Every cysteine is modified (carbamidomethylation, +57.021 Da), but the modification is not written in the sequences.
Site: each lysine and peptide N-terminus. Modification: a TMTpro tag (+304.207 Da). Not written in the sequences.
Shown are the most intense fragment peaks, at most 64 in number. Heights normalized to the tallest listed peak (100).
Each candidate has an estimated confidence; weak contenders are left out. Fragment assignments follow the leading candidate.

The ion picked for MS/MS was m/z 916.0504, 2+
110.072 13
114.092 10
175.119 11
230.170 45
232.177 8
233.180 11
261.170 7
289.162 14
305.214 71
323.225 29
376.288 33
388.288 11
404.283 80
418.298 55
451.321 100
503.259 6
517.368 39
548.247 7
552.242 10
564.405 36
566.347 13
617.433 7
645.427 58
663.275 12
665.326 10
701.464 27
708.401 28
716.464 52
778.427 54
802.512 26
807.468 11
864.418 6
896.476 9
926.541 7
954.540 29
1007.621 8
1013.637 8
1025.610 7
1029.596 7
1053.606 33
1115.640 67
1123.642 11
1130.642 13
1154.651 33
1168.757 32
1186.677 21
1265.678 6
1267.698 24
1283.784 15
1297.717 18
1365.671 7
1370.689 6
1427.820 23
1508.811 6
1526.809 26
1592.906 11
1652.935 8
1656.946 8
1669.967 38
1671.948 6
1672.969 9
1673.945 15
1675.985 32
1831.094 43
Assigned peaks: 451.32 [y1 +K] | 564.41 [y2 +I] | 701.46 [y3 +H] | 802.51 [y4 +T] | 1115.64 [y7 +PSE] | 1186.68 [y8 +A] | 1427.82 [y10 +IQ] | 404.28 [b1 +V] | 517.37 [b2 +I] | 645.43 [b3 +Q] | 716.46 [b4 +A] | 1029.60 [b7 +PSE] | 1130.64 [b8 +T] | 1267.70 [b9 +H] | 1297.72 [y9-NH3] | 376.29 [a1] | 617.43 [a3] | 1831.09 [parent] | 552.24 [int PSETH] | 665.33 [int PSETHI] | 110.07 [imm. H] | 305.21 [whole tag]
Proposed peptide: VIQAPSETHIK, probability 99%
Modifications: only the fixed ones
Chemical formula: C70[13C]14H141N17[15N]4O23
Mass error: +0.1 ppm
Intensity explained: 52%
Bonds covered: 8 of 10
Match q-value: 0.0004
Protein: Titin (TTN, Q8WZ42)
Residues: 768-778
Neutral mass: 1830.086 Da

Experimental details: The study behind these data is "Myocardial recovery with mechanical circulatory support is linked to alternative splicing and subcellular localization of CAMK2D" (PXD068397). The sample is from Homo sapiens. The sample was digested using trypsin. The experiment used Q Exactive HF-X as its mass spectrometer. The peak lists were processed by MaxQuant, which moves fragments of known charge to their 1+ m/z.